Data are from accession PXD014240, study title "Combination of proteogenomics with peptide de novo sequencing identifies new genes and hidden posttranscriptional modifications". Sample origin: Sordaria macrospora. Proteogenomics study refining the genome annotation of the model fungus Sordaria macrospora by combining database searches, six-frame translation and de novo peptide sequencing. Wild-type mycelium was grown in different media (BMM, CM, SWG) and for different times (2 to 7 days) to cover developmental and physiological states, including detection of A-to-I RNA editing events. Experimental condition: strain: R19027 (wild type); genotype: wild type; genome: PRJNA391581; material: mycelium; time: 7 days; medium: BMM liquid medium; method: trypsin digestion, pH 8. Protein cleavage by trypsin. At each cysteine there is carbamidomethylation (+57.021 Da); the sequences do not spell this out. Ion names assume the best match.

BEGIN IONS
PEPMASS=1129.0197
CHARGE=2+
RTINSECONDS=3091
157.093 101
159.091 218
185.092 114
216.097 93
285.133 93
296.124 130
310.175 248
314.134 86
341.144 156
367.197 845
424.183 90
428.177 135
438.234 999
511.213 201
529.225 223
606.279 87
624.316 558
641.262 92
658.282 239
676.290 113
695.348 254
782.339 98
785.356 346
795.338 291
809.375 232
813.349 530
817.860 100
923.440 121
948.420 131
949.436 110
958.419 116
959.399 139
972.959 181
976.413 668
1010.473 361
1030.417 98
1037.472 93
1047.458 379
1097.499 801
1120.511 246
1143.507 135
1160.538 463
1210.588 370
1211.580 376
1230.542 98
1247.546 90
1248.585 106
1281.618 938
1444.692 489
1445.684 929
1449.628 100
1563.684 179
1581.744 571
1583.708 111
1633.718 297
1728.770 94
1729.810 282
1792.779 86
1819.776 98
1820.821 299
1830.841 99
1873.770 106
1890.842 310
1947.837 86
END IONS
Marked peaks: 310.175 (y2); 367.197 (y3); 438.234 (y4); 624.316 (y5); 695.348 (y6); 923.440 (y8); 1010.473 (y9); 1097.499 (y10); 1210.588 (y11); 1281.618 (y12); 1444.692 (y13); 1581.744 (y14); 185.092 (b2); 314.134 (b3); 428.177 (b4); 529.225 (b5); 676.290 (b6); 813.349 (b7); 976.413 (b8); 1047.458 (b9); 1160.538 (b10); 1247.546 (b11); 1633.718 (b15); 1819.776 (b16); 1890.842 (b17); 1947.837 (b18); 296.124 (b3-18); 511.213 (b5-18); 658.282 (b6-18); 795.338 (b7-18); 958.419 (b8-18); 959.399 (b8-17); 1030.417 (b9-17); 1143.507 (b10-17); 1230.542 (b11-17); 785.356 (a7); 948.420 (a8); 1120.511 (parent-17^2+); 216.097 (internal NT); 285.133 (internal FH); 341.144 (internal PEN); 159.091 (immonium W)
Candidate sequences:
- SPENTFHYALSSNNAWAGYK (confidence 99%)
Modifications: none
Molecular formula: C102H141N27O32
Calculated mass: 2256.0236 Da
Precursor error: +0.6 ppm
Explained intensity: 77%
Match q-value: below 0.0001
From protein: Carbonic anhydrase (cas1, C1L335)
Taxon: Sordaria macrospora
Observed mass: 2256.025 Da
Residues the ladder does not order: S1-P2, Y19-K20